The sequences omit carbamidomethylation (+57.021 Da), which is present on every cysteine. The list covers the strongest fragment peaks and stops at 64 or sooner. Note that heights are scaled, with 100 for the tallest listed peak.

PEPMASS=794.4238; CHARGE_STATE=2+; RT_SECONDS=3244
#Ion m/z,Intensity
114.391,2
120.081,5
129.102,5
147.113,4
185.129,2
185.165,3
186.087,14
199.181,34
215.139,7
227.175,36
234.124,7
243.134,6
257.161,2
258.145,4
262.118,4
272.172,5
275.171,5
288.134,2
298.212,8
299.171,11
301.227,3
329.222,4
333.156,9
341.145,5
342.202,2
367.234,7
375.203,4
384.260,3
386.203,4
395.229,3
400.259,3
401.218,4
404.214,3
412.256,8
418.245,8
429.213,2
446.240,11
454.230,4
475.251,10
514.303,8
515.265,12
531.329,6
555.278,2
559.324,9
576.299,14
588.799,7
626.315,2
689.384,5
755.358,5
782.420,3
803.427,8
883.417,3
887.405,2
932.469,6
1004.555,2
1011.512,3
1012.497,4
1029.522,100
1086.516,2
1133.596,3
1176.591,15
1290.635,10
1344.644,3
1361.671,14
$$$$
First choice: ILANFPENLTAEQK
Certainty: 99%
Annotated peaks: 147.113 is y1 +K; 275.171 is y2 +Q; 404.214 is y3 +E; 475.251 is y4 +A; 576.299 is y5 +T; 689.384 is y6 +L; 803.427 is y7 +N; 932.469 is y8 +E; 1029.522 is y9 +P; 515.265 is y9 2+; 1176.591 is y10 +F; 588.799 is y10 2+; 1290.635 is y11 +N; 1361.671 is y12 +A; 227.175 is b2 +IL; 298.212 is b3 +A; 412.256 is b4 +N; 559.324 is b5 +F; 129.102 is y1-H2O; 257.161 is y2-H2O; 258.145 is y2-NH3; 386.203 is y3-H2O; 1011.512 is y9-H2O; 1012.497 is y9-NH3; 1344.644 is y12-NH3; 395.229 is b4-NH3; 199.181 is a2; 384.260 is a4; 531.329 is a5; 185.129 is LA internal; 186.087 is AN internal; 215.139 is LT internal; 234.124 is NF-CO internal; 262.118 is NF internal; 299.171 is LAN internal; 333.156 is ANF internal; 341.145 is PEN internal; 446.240 is LANF internal; 454.230 is PENL internal; 555.278 is PENLT internal; 626.315 is PENLTA internal; 120.081 is imm(F)

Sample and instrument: Organisms in this study: Sulfurospirillum multivorans and Sulfurospirillum cavolei NBRC 109482. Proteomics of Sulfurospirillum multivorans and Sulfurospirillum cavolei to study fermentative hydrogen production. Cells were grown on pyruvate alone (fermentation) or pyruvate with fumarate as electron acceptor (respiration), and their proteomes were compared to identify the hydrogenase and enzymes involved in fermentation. Sample details: material: cells; extract: crude extract, short SDS gel cleanup. The peptides result from digestion with trypsin. Fragmentation was carried out by HCD, with Orbitrap Fusion as the instrument.